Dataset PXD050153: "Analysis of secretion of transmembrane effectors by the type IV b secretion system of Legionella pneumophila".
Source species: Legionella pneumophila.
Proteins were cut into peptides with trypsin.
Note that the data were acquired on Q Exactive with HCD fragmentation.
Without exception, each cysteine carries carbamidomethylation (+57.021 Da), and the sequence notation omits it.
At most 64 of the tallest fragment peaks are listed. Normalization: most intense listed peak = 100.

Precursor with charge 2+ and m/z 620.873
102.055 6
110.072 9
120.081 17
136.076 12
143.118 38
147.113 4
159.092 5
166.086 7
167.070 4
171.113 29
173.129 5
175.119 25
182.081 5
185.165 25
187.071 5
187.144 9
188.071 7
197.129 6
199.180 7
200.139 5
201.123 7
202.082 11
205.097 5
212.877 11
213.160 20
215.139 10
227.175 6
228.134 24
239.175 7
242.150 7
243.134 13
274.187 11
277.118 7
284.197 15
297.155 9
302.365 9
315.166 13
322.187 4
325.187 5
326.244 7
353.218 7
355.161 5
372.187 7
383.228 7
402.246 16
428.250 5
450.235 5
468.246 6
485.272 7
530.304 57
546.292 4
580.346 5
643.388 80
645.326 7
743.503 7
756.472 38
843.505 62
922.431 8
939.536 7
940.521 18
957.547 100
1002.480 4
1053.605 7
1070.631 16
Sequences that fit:
1) GLINSLIQQVR [0.99]
Mods: none
Molecular formula: C54H97N17O16
Calculated monoisotopic mass: 1239.7299 Da
Intensity explained: 70%
Backbone bonds with an ion: 9 of 10
Termini: one end was not made by the enzyme
Explained peaks:
143.118,a2
171.113,b2
173.129,int SL-CO
175.119,y1
199.180,int LI-CO
200.139,int IN-CO
201.123,int SL
202.082,int NS
227.175,int LI
228.134,int IN
242.150,int IQ
274.187,y2
284.197,b3
297.155,int INS-H2O
315.166,int INS
402.246,y3
428.250,int LINS
468.246,b5-NH3
485.272,b5
530.304,y4
580.346,b6-H2O
643.388,y5
756.472,y6
843.505,y7
939.536,y8-H2O
940.521,y8-NH3
957.547,y8
1053.605,y9-NH3
1070.631,y9